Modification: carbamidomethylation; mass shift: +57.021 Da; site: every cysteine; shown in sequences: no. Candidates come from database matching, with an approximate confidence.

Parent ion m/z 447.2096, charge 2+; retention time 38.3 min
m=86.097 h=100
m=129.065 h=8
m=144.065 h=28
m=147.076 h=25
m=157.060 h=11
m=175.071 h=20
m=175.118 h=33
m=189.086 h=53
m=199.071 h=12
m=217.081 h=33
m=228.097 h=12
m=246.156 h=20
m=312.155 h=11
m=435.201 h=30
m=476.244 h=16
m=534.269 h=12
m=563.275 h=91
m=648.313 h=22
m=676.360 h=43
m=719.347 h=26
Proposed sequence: SSANVMER
Conf.: 0.99
Elemental formula: C34H60N12O14S; Calculated mass: 892.4073 Da; Precursor mass error: -2.9 ppm; Intensity explained: 31%; Cleavages seen: 5 of 7; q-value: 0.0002; From protein: Phosphoenolpyruvate synthase (ppsA, Q88L53); Protein's organism: Pseudomonas putida; Observed mass: 892.405 Da; Order not fixed by the main ion series: M6-E7
Peaks accounted for:
| m/z | ion |
|---|---|
| 175.118 | y1 |
| 435.201 | y3 |
| 719.347 | y6 |
| 147.076 | a2 |
| 648.313 | y5 |
| 175.071 | b2 |
| 534.269 | y4 |
| 228.097 | b3-H2O |
| 157.060 | b2-H2O |

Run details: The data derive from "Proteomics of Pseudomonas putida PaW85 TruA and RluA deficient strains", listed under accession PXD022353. Taxonomy: Pseudomonas putida KT2440. Enzyme: trypsin. Acquired on LTQ Orbitrap XL.